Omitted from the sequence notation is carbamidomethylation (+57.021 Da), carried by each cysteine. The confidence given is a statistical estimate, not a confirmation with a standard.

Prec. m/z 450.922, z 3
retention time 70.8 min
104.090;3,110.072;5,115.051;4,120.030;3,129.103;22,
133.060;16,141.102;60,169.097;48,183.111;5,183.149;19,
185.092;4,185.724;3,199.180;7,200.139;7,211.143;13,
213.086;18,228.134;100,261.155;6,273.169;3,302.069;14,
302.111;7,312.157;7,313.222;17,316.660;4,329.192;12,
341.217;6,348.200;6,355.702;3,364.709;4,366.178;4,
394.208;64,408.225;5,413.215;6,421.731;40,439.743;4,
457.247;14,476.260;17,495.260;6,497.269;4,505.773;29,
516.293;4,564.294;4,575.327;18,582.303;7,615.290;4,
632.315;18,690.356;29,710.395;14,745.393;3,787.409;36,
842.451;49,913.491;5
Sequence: GGLIPAPIHSFKN, secure
Share of listed intensity explained: 64%; Backbone bonds with an ion: 11 of 12; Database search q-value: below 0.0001; From protein: UPF0210 protein BSQ49_00315 (BSQ49_00315, A0A3Q8CKZ9); Protein's organism: Liquorilactobacillus hordei; Observed mass: 1349.744 Da; Residues whose order the peaks leave open: none
Fragment annotation:
104.090;3 = ?,110.072;5 = imm(H),115.051;4 = b2,120.030;3 = ?,129.103;22 = ?,
133.060;16 = y1,141.102;60 = int PA-CO,169.097;48 = int PA,183.111;5 = ?,183.149;19 = int IP-CO,
185.092;4 = ?,185.724;3 = ?,199.180;7 = ?,200.139;7 = a3,211.143;13 = int IP,
213.086;18 = ?,228.134;100 = b3,261.155;6 = y2,273.169;3 = ?,302.069;14 = ?,
302.111;7 = ?,312.157;7 = ?,313.222;17 = a4,316.660;4 = y5 2+,329.192;12 = ?,
341.217;6 = b4,348.200;6 = int PIH,355.702;3 = ?,364.709;4 = ?,366.178;4 = ?,
394.208;64 = ?,408.225;5 = y3,413.215;6 = y7-NH3 2+,421.731;40 = y7 2+,439.743;4 = ?,
457.247;14 = y8 2+,476.260;17 = ?,495.260;6 = y4,497.269;4 = y9-NH3 2+,505.773;29 = y9 2+,
516.293;4 = int PAPIH,564.294;4 = ?,575.327;18 = ?,582.303;7 = int PIHSF,615.290;4 = y5-NH3,
632.315;18 = y5,690.356;29 = ?,710.395;14 = int PIHSFK,745.393;3 = y6,787.409;36 = ?,
842.451;49 = y7,913.491;5 = y8

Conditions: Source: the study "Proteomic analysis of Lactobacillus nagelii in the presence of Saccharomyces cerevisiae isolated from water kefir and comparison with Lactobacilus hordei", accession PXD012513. Sample details: organism: Liquorilactobacillus hordei; strain: TMW 1.1822; material: whole culture cells; treatment: none (single culture); time: 10 hour; medium: water kefir medium. Enzyme used for proteolysis: trypsin. Instrument used: Q Exactive HF. Fragmentation used: HCD.